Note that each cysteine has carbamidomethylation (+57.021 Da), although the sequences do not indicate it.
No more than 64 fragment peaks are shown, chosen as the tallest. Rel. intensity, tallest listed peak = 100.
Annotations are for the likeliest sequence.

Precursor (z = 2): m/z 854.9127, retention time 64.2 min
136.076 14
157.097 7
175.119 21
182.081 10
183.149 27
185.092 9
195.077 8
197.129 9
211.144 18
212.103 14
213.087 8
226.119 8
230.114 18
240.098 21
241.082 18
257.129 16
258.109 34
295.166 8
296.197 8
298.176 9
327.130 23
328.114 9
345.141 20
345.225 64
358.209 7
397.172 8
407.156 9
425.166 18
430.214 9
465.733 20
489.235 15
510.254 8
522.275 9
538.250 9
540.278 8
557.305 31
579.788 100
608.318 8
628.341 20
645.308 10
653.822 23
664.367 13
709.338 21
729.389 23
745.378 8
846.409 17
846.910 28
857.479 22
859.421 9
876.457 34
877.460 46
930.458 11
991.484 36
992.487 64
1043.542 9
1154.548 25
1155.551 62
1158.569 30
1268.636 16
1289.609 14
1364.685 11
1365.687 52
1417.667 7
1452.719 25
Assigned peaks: 175.12 y1, 345.23 y3, 557.31 y5, 628.34 y6, 729.39 y7, 876.46 y8, 991.48 y9, 1154.55 y10, 1364.69 y12, 258.11 b2, 345.14 b3, 540.28 y5-NH3, 240.10 b2-H2O, 241.08 b2-NH3, 327.13 b3-H2O, 328.11 b3-NH3, 425.17 b4-NH3, 538.25 b5-NH3, 230.11 a2, 298.18 internal SPL, 489.24 internal PLYD, 136.08 imm Y
Candidate: QESPLYDFTAPDGIR, high
Modifications: none; Error: +0.3 ppm; Intensity explained: 37%

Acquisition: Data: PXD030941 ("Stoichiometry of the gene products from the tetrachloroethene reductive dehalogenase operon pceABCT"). In terms of species, the sample is from Dehalobacter restrictus. Cleavage enzyme: trypsin. Mass spectrometer: Orbitrap Exploris 480. Fragmentation method: HCD.